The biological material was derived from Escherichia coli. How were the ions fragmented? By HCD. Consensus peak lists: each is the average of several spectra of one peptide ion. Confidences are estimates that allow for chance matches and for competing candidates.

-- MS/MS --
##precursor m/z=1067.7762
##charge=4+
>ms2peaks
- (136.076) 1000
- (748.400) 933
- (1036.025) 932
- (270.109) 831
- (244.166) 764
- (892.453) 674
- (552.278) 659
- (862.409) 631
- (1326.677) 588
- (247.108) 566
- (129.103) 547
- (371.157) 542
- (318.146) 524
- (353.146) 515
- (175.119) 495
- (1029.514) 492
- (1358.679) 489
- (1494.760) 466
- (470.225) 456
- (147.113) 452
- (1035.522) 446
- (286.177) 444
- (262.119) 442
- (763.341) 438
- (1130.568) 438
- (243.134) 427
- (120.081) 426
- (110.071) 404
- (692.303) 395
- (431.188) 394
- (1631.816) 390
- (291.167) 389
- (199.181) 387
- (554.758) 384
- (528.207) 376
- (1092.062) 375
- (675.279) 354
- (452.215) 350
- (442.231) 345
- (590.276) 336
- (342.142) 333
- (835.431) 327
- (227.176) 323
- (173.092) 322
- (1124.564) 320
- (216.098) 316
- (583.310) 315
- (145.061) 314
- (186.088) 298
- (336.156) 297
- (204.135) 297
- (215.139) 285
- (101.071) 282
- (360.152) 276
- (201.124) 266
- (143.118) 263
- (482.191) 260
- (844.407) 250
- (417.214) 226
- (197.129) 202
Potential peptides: {"SGSQANFAVYTALLEPGDTVLGM[Oxidation]NLAHGGHLTHGSPVNFSGK": "probable"}
Molecular formula: C187H287N53O60S; Intensity explained: 76%; Source protein: Serine hydroxymethyltransferase (glyA, P0A825); Organism: Escherichia coli
Peak labels: 136.076 [imm. Y], 748.400 [y7], 270.109 [internal PGD], 892.453 [y9], 552.278 [y5], 862.409 [b9], 1326.677 [y27-64^2+], 129.103 [y1-18], 371.157 [internal PGDT], 318.146 [internal LGM[Oxidation]], 1029.514 [y10], 1358.679 [y27^2+], 1494.760 [y15], 470.225 [internal PGDTV], 147.113 [y1], 286.177 [internal TAL], 262.119 [internal NF], 763.341 [b8], 1130.568 [y11], 243.134 [internal LE], 120.081 [imm. F], 110.071 [imm. H], 692.303 [b7], 431.188 [b5], 1631.816 [y16], 291.167 [y3], 199.181 [internal LL-28], 528.207 [b6-17], 675.279 [b7-17], 342.142 [b4-18], 835.431 [y8], 227.176 [internal LL], 173.092 [internal TA], 216.098 [internal SQ], 583.310 [internal PGDTVL], 145.061 [b2], 186.088 [internal AN], 336.156 [internal YTA], 204.135 [y2], 215.139 [internal LT], 101.071 [imm. Q], 360.152 [b4], 201.124 [internal TV], 844.407 [b9-18], 417.214 [internal VLGM[Oxidation]], 197.129 [internal PV]